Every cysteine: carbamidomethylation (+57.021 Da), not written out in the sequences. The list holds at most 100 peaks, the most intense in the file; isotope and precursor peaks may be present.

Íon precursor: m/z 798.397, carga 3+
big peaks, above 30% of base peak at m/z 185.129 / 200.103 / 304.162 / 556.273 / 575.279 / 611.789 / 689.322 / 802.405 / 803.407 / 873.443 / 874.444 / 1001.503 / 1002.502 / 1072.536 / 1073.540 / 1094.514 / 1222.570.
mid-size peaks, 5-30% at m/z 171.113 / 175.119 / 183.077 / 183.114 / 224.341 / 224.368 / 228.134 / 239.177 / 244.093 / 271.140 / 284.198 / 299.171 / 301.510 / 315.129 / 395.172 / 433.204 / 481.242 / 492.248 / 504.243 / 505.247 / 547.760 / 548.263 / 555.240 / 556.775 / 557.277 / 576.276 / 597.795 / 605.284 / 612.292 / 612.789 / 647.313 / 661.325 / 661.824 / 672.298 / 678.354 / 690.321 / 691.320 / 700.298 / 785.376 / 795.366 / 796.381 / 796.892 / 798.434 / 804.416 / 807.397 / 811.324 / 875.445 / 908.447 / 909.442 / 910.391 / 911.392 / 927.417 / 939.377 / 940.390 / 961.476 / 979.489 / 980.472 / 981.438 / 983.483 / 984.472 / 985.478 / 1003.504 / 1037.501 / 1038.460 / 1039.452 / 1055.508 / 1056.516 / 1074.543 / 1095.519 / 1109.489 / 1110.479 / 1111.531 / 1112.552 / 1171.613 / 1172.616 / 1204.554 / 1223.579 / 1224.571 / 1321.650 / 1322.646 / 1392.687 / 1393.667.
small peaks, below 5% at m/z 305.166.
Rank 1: IAVEQHETADQVAQAINAAEER
Estimated confidence: 0.99
Not ruled out: none in contention
Mods: none | Molecular formula: C99H161N31O38 | Intensity explained: 80% | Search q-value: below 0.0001 | Measured neutral mass: 2392.169 Da | Order not shown by the fragments: I1-A2, E4-H6
What each peak is: 171.11 internal-AV, 175.12 y1, 185.13 b2, 200.10 internal-AQ, 228.13 internal-QV, 244.09 internal-DQ, 271.14 internal-AQA, 284.20 b3, 299.17 internal-QVA, 304.16 y2, 305.17 y2+i, 315.13 internal-ADQ, 433.20 y3, 481.24 b9-18^2, 492.25 y9-18^2, 504.24 y4, 505.25 y4+i, 547.76 b10^2, 548.26 b10^2+i, 575.28 y5, 611.79 b11^2, 612.29 b11^2+i, 612.79 b11^2+2i, 661.33 b12^2, 661.82 b12^2+i, 672.30 y6-17, 678.35 b6, 689.32 y6, 690.32 y6+i, 691.32 y6+2i, 785.38 y7-17, 802.41 y7, 803.41 y7+i, 804.42 y7+2i, 807.40 b7, 873.44 y8, 874.44 y8+i, 875.45 y8+2i, 908.45 b8, 961.48 b9-18, 979.49 b9, 983.48 y9-18, 984.47 y9-17, 985.48 y9-17+i, 1001.50 y9, 1002.50 y9+i, 1003.50 y9+2i, 1072.54 y10, 1073.54 y10+i, 1074.54 y10+2i, 1094.51 b10, 1095.52 b10+i, 1171.61 y11, 1172.62 y11+i, 1204.55 b11-18, 1222.57 b11, 1223.58 b11+i, 1321.65 b12, 1322.65 b12+i, 1392.69 b13

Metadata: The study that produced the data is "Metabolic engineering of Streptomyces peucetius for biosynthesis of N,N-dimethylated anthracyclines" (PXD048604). The sample was sourced from Streptomyces peucetius subsp. caesius. The protease here was trypsin. Precursors were fragmented using HCD; instrument: Q Exactive HF.